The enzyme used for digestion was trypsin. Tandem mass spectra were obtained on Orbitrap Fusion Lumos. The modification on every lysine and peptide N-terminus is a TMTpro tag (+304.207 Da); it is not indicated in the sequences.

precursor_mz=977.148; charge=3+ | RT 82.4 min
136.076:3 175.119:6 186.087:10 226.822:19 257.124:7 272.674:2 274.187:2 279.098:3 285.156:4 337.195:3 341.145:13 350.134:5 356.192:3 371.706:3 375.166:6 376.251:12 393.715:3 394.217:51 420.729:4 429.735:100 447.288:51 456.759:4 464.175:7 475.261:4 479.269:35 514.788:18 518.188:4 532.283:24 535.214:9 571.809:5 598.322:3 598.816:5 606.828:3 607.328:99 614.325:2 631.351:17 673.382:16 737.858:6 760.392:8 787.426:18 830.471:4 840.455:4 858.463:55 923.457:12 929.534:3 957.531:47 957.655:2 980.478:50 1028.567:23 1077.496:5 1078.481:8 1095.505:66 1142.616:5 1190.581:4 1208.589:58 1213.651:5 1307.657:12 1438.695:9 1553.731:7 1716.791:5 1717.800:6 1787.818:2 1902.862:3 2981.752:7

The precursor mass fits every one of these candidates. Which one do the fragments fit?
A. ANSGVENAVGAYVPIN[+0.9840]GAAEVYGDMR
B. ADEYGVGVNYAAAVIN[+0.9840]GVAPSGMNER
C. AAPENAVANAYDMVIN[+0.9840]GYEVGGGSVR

Final answer: C, AAPENAVANAYDMVIN[+0.9840]GYEVGGGSVR. Series b and y, matched ions: 2 for A, 2 for B and 24 for C.

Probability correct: 0.99
Fragment annotation: 175.12 y1+; 274.19 y2+; 475.26 y5+; 532.28 y6+; 631.35 y7+; 760.39 y8+; 923.46 y9+; 980.48 y10+; 1095.51 y11+; 1208.59 y12+; 1307.66 y13+; 1438.70 y14+; 1553.73 y15+; 1716.79 y16+; 1787.82 y17+; 376.25 b1+; 447.29 b2+; 673.38 b4+; 787.43 b5+; 858.46 b6+; 957.53 b7+; 1028.57 b8+; 1142.62 b9+; 1213.65 b10+; 614.33 y7-NH3+; 1077.50 y11-H2O+; 1078.48 y11-NH3+; 1190.58 y12-H2O+; 840.46 b6-H2O+; 830.47 a6+; 929.53 a7+; 186.09 internal NA; 257.12 internal ANA; 279.10 internal YD; 285.16 internal NAV; 341.15 internal PEN; 350.13 internal AYD; 356.19 internal NAVA; 464.18 internal NAYD; 136.08 immonium Y; 1717.80 y16+ isotope